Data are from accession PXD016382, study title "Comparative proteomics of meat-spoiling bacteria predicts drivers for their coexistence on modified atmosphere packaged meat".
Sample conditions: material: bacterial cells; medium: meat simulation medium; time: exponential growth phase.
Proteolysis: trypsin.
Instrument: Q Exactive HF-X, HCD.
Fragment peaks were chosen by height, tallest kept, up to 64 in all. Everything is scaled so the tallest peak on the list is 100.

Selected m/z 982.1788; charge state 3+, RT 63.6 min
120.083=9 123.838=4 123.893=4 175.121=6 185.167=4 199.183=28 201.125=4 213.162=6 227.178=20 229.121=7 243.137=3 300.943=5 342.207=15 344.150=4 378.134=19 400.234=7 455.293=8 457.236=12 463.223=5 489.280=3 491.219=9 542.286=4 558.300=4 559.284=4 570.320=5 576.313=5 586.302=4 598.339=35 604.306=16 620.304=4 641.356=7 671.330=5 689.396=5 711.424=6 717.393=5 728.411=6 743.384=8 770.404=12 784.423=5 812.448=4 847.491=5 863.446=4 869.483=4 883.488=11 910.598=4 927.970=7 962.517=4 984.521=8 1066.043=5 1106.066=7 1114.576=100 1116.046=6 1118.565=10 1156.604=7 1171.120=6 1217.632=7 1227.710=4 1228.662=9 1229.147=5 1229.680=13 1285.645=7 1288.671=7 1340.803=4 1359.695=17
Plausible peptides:
1. LLFDDIPYLEQAQIEH[+57.0215]DNFAQVLR, highly likely, 90%
Formula: C134H202N34O41; Theoretical neutral mass: 2943.4767 Da; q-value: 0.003; Species: Carnobacterium divergens; Observed mass: 2943.515 Da; Residues the ladder does not order: F3-D4, Q11-I14, N18-L23
Identified fragments: 175.121 (y1) | 847.491 (y7) | 962.517 (y8) | 1156.604 (y9) | 1285.645 (y10) | 863.446 (y14 2+) | 927.970 (y15 2+) | 984.521 (y16 2+) | 1066.043 (y17 2+) | 1114.576 (y18 2+) | 1171.120 (y19 2+) | 1359.695 (y22 2+) | 227.178 (b2) | 489.280 (b4) | 604.306 (b5) | 717.393 (b6) | 1106.066 (y18-NH3 2+) | 586.302 (b5-H2O) | 199.183 (a2) | 576.313 (a5) | 689.396 (a6) | 185.167 (internal-VL-CO) | 201.125 (internal-DI-CO) | 213.162 (internal-VL) | 229.121 (internal-DI) | 243.137 (internal-LE) | 344.150 (internal-DDI) | 378.134 (internal-FDD) | 491.219 (internal-LFDD) | 120.083 (imm F)